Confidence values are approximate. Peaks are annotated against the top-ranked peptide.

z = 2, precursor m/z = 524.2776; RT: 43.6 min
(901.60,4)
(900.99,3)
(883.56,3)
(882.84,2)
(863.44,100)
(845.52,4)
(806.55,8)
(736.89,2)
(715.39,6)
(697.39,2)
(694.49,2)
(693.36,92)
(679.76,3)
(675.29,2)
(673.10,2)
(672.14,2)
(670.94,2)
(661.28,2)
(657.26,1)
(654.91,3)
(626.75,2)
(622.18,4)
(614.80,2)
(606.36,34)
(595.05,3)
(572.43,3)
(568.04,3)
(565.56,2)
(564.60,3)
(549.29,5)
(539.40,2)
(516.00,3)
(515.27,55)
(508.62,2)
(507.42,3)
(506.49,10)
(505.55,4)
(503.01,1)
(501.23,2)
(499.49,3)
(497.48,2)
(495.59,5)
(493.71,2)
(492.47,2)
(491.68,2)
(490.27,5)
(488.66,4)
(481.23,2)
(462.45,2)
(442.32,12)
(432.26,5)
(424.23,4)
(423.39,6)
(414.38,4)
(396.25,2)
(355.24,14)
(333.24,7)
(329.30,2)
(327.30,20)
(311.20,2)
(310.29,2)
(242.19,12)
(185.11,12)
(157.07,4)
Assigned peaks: 157.07 a2; 185.11 b2; 242.19 b3; 327.30 a4; 333.24 y2; 355.24 b4; 432.26 y8++; 442.32 b5; 481.23 b6-H2O; 515.27 precursor-H2O++; 549.29 y4; 606.36 y5; 693.36 y6; 694.49 y6 13C; 697.39 b8-H2O; 715.39 b8; 806.55 y7; 845.52 y8-H2O; 863.44 y8; 883.56 b9-H2O; 901.60 b9
Suggested sequence: ALGLSGSEWK - high
Modifications: none
Calculated monoisotopic mass: 1046.5397 Da
Error: +0.9 ppm
Share of listed intensity explained: 77%
Neutral mass: 1046.541 Da

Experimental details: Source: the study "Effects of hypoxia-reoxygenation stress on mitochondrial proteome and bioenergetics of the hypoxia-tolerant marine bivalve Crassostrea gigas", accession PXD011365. Origin (species): Magallana gigas. Conditions of this sample: material: gill mitochondria. The enzyme used for digestion was trypsin. Precursor fragmentation: CID. Fragment masses are of low resolution, good to about 0.5 m/z.